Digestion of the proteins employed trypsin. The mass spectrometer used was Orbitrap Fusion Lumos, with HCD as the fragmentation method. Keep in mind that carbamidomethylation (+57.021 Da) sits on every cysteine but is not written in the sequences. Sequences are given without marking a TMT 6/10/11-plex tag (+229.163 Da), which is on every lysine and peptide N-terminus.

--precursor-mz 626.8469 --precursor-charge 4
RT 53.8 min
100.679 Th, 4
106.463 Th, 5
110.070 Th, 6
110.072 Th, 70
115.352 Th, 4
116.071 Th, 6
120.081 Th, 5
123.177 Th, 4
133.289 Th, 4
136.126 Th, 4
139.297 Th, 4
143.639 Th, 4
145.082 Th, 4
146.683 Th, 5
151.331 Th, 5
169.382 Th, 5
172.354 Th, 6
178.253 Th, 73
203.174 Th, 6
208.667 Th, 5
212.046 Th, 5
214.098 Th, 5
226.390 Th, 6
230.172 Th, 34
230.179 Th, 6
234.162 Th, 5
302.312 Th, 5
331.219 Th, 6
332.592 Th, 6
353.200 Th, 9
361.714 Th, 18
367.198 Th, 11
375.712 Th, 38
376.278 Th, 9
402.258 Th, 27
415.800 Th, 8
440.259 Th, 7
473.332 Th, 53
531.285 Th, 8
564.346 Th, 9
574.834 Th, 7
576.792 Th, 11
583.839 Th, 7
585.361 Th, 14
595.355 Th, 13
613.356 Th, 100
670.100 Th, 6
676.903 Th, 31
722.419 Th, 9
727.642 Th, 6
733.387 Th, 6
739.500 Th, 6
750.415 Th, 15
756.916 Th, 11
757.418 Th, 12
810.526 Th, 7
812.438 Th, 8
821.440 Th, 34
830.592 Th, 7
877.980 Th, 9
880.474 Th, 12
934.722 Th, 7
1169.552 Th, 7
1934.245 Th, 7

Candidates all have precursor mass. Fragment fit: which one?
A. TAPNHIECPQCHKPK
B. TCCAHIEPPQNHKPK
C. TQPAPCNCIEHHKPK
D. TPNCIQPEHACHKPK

Chosen: A (TAPNHIECPQCHKPK).

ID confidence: 0.99
Assignments: 110.072 = Imm-H | 230.172 = intact tag | 331.219 = b1 | 367.198 = b5-NH3(2+) | 375.712 = b5(2+) | 376.278 = y1 | 402.258 = b2 | 415.800 = y3(2+) | 473.332 = y2 | 564.346 = y5(2+) | 576.792 = b8(2+) | 585.361 = a4 | 613.356 = b4 | 676.903 = y7(2+) | 722.419 = a5 | 733.387 = b5-NH3 | 750.415 = b5 | 756.916 = y8(2+) | 757.418 = y8(2+) 13C | 812.438 = y9-H2O(2+) | 821.440 = y9(2+) | 830.592 = y3 | 877.980 = y10(2+) | 880.474 = int(PQCHK)